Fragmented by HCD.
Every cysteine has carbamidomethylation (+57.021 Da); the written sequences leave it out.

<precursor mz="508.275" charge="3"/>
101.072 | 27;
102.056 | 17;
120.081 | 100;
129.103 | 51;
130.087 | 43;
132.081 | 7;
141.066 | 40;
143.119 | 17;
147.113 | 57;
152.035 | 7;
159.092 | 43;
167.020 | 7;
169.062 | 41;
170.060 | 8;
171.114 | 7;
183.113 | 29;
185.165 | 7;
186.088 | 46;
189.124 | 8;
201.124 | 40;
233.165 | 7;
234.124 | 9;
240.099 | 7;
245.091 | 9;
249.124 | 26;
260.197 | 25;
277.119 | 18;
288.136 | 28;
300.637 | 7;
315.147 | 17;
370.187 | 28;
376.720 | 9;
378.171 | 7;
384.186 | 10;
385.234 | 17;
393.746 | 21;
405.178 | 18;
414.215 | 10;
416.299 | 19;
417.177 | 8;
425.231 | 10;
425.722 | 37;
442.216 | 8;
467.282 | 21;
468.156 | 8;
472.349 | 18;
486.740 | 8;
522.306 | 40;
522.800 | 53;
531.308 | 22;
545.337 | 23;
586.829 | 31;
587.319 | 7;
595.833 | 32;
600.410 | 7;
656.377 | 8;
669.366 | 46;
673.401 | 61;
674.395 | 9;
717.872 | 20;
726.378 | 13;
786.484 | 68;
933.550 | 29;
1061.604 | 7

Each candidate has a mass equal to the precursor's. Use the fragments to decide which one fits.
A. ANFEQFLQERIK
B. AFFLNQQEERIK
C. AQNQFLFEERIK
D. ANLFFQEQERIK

The answer is ANFEQFLQERIK, option A. The b and y ions that match come to 15 for A, 6 for B, 6 for C and 8 for D.

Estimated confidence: very high, 99%
Fragment matches:
| m/z | ion |
|---|---|
| 101.072 | Q immonium |
| 102.056 | E immonium |
| 120.081 | F immonium |
| 129.103 | y1-H2O |
| 130.087 | y1-NH3 |
| 147.113 | y1 |
| 169.062 | b2-NH3 |
| 186.088 | b2 |
| 249.124 | internal-FE-CO |
| 260.197 | y2 |
| 277.119 | internal-FE |
| 315.147 | b3-H2O |
| 385.234 | y6-NH3++ |
| 393.746 | y6++ |
| 405.178 | internal-FEQ |
| 416.299 | y3 |
| 467.282 | y7++ |
| 522.306 | y8-H2O++ |
| 522.800 | y8-NH3++ |
| 531.308 | y8++ |
| 545.337 | y4 |
| 586.829 | y9-H2O++ |
| 587.319 | y9-NH3++ |
| 595.833 | y9++ |
| 656.377 | y5-NH3 |
| 669.366 | y10++ |
| 673.401 | y5 |
| 717.872 | y11-NH3++ |
| 726.378 | y11++ |
| 786.484 | y6 |
| 933.550 | y7 |
| 1061.604 | y8 |